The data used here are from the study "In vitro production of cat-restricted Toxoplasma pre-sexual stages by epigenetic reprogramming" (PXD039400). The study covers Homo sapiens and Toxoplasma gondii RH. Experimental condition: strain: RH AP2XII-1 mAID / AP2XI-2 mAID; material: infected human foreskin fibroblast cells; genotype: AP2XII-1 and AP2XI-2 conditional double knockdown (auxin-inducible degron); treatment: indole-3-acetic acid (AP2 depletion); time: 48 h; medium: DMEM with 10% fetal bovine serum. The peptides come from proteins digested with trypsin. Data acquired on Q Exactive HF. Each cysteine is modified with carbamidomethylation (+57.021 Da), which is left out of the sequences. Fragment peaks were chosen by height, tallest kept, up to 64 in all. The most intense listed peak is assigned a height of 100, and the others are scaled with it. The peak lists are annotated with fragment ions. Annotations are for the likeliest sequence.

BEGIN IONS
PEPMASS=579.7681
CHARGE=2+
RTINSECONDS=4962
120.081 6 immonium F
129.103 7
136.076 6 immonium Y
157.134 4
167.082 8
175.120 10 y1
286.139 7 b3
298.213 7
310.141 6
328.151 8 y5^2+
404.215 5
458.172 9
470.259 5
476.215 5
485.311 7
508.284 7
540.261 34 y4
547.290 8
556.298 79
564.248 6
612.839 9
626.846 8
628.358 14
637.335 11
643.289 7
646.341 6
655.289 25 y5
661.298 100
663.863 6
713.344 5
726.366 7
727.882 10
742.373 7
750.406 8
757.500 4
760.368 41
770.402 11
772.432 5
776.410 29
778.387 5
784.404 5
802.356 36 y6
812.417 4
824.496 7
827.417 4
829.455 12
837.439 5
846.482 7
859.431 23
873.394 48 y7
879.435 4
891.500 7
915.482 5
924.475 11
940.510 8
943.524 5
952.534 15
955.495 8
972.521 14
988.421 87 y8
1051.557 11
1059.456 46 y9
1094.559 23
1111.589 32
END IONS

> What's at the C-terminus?
Residue: arginine (R).

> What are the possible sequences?
VADAFDAMYR (99%)

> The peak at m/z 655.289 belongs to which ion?
The annotation at m/z 655.289 is y5, which stands for the last 5 residues (DAMYR), charge 1+.

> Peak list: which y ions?
y1, y4, y5, y6, y7, y8 and y9.